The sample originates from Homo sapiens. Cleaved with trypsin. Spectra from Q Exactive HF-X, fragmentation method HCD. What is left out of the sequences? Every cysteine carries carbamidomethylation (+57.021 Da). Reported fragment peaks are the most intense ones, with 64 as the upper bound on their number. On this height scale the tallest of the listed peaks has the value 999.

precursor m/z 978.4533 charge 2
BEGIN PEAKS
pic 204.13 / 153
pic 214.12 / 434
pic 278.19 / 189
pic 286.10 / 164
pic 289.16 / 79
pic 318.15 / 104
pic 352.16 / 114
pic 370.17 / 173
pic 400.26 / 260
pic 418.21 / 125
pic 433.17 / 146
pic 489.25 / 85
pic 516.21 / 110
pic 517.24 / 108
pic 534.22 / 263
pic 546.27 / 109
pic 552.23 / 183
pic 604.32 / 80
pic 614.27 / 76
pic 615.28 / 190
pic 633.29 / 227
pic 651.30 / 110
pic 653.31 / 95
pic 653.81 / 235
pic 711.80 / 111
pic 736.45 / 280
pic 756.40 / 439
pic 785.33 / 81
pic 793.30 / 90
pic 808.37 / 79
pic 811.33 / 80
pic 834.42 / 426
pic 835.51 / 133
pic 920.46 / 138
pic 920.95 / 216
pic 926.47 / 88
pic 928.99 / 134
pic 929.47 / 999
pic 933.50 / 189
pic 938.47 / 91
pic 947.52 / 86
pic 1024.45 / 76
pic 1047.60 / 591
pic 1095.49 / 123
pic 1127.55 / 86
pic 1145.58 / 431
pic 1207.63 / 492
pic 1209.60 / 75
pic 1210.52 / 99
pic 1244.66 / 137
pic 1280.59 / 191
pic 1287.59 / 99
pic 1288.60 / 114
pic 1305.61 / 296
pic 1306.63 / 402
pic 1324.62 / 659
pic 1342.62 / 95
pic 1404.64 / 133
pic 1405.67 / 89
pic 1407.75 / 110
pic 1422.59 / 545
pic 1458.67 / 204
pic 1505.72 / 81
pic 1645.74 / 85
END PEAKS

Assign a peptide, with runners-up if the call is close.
{"DTSFTVCPDVPRT(ph)PVGK": 0.99}

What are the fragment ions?
204.13: y2, 400.26: y4, 834.42: y7, 933.50: y8, 1145.58: y10, 1305.61: y11, 653.31: y11²⁺, 1505.72: y13, 552.23: b5, 651.30: b6, 811.33: b7, 736.45: y7-H3PO4, 835.51: y8-H3PO4, 1047.60: y10-H3PO4, 1127.55: y10-H2O, 1207.63: y11-H3PO4, 1287.59: y11-H2O, 604.32: y11-H3PO4²⁺, 1407.75: y13-H3PO4, 286.10: b3-H2O, 433.17: b4-H2O, 534.22: b5-H2O, 633.29: b6-H2O, 1458.67: b13-H3PO4, 929.47: precursor-H3PO4²⁺, 1288.60: y11-H2O iso1

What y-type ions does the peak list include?
y2, y4, y7, y8, y10, y11 and y13.

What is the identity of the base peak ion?
The ion precursor-H3PO4²⁺ gives the peak at m/z 929.47; it corresponds to the whole peptide after loss of phosphoric acid.

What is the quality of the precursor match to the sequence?
Calc. m/z 978.4503, error +3.1 ppm.